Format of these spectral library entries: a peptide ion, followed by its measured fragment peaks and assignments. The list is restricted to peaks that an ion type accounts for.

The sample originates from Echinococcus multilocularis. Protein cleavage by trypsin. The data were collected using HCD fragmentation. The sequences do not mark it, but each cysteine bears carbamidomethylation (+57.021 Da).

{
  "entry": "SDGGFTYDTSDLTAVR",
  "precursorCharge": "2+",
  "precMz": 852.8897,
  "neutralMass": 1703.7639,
  "msms": [[120.081,776,"F immonium"],[136.076,191,"Y immonium"],[175.119,330,"y1"],[203.066,172,"b2"],[221.128,71,"FT-CO internal"],[229.118,68,"DL internal"],[230.078,95,"DGG internal"],[249.124,99,"FT internal"],[260.086,108,"b3"],[262.119,276,"GGF internal"],[274.188,70,"y2"],[299.098,207,"b4-H2O"],[317.109,260,"b4"],[345.225,162,"y3"],[362.136,86,"TYD-H2O internal"],[363.168,77,"GGFT internal"],[380.147,66,"TYD internal"],[436.182,253,"a5"],[446.167,128,"b5-H2O"],[446.274,174,"y4"],[464.178,74,"b5"],[489.245,176,"y9 2+"],[547.215,128,"b6-H2O"],[559.356,500,"y5"],[674.383,151,"y6"],[761.414,334,"y7"],[862.463,710,"y8"],[959.479,96,"y9-H2O"],[977.489,1000,"y9"],[1140.553,947,"y10"],[1223.599,66,"y11-H2O"],[1241.600,767,"y11"],[1388.666,111,"y12"]]
}
Est. probability: 99%

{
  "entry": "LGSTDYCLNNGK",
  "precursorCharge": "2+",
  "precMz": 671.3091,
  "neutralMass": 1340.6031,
  "msms": [[129.102,670,"y1-H2O"],[130.086,296,"y1-NH3"],[133.043,132,"C(cam) immonium"],[136.076,521,"Y immonium"],[143.118,292,"a2"],[145.061,221,"GS internal"],[147.113,516,"y1"],[161.092,176,"ST-CO internal"],[171.077,402,"ST-H2O internal"],[171.113,1000,"b2"],[186.124,139,"y2-H2O"],[189.087,180,"ST internal"],[204.134,350,"y2"],[217.082,201,"TD internal"],[240.135,261,"b3-H2O"],[258.145,348,"b3"],[274.122,141,"CL internal"],[286.104,243,"STD-H2O internal"],[301.150,207,"y3-NH3"],[304.114,163,"STD internal"],[318.177,522,"y3"],[324.101,150,"YC internal"],[341.183,123,"b4-H2O"],[361.137,115,"GSTD internal"],[388.165,124,"CLN internal"],[415.194,356,"y4-NH3"],[432.220,791,"y4"],[439.130,135,"DYC internal"],[528.277,135,"y5-NH3"],[545.306,582,"y5"],[688.306,228,"y6-NH3"],[705.335,976,"y6"],[851.364,158,"y7-NH3"],[868.398,757,"y7"],[966.401,131,"y8-NH3"],[983.425,580,"y8"],[1084.474,237,"y9"],[1228.521,277,"y11"]]
}
Est. probability: 99%

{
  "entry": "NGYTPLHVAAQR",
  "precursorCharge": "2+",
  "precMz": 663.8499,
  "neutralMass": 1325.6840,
  "msms": [[110.072,188,"H immonium"],[136.076,988,"Y immonium"],[144.077,70,"a2"],[158.093,51,"y1-NH3"],[172.072,363,"b2"],[175.119,325,"y1"],[193.098,67,"GY-CO internal"],[221.093,102,"GY internal"],[265.119,104,"YT internal"],[307.141,63,"a3"],[318.108,67,"b3-NH3"],[322.140,59,"GYT internal"],[335.135,420,"b3"],[341.194,209,"y6 2+"],[348.204,89,"PLH internal"],[374.214,65,"y3"],[419.157,89,"b4-NH3"],[436.181,93,"b4"],[445.252,286,"y4"],[447.269,53,"PLHV internal"],[496.785,77,"y9 2+"],[544.320,269,"y5"],[681.379,333,"y6"],[794.461,101,"y7"],[874.486,57,"y8-NH3"],[891.516,1000,"y8"],[992.566,251,"y9"]]
}
Est. probability: 99%

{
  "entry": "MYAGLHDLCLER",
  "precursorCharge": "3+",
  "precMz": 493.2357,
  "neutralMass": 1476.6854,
  "msms": [[102.056,89,"E immonium"],[104.053,1000,"M immonium"],[110.072,836,"H immonium"],[136.076,696,"Y immonium"],[158.092,63,"y1-NH3"],[175.119,471,"y1"],[207.113,207,"YA-CO internal"],[235.107,159,"YA internal"],[251.150,62,"LH internal"],[253.093,221,"HD internal"],[267.116,839,"a2"],[292.128,208,"YAG internal"],[295.111,71,"b2"],[304.161,55,"y2"],[379.208,79,"AGLH internal"],[417.245,73,"y3"],[471.726,342,"y7 2+"],[556.779,64,"y9 2+"],[577.278,234,"y4"],[592.297,123,"y10 2+"],[690.360,460,"y5"],[805.389,717,"y6"],[942.445,335,"y7"],[1112.543,79,"y9"]]
}
Est. probability: 99%